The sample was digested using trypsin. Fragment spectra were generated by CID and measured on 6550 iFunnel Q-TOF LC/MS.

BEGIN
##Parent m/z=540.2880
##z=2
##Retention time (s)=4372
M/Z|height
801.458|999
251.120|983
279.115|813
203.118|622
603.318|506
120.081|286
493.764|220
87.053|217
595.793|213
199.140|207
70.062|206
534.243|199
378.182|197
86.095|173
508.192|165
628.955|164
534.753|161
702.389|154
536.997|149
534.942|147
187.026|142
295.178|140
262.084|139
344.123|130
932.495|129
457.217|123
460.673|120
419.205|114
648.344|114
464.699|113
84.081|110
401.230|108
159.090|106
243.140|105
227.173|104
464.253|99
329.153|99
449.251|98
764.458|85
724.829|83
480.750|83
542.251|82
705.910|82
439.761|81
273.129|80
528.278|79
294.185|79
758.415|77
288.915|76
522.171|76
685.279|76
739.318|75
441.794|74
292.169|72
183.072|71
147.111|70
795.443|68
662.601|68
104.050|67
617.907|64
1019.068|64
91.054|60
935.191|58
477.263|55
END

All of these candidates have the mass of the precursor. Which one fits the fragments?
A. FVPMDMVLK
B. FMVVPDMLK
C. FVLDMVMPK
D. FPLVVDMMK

Which one? B, FMVVPDMLK. Matched b and y ions: 2 for A, 8 for B, 2 for C and 2 for D.

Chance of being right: 98%
Identified fragments: 147.111 -> y1+ | 603.318 -> y5+ | 702.389 -> y6+ | 801.458 -> y7+ | 401.230 -> y7++ | 932.495 -> y8+ | 279.115 -> b2+ | 378.182 -> b3+ | 251.120 -> a2+ | 84.081 -> imm. K-NH3 | 86.095 -> imm. L/I | 104.050 -> imm. M | 120.081 -> imm. F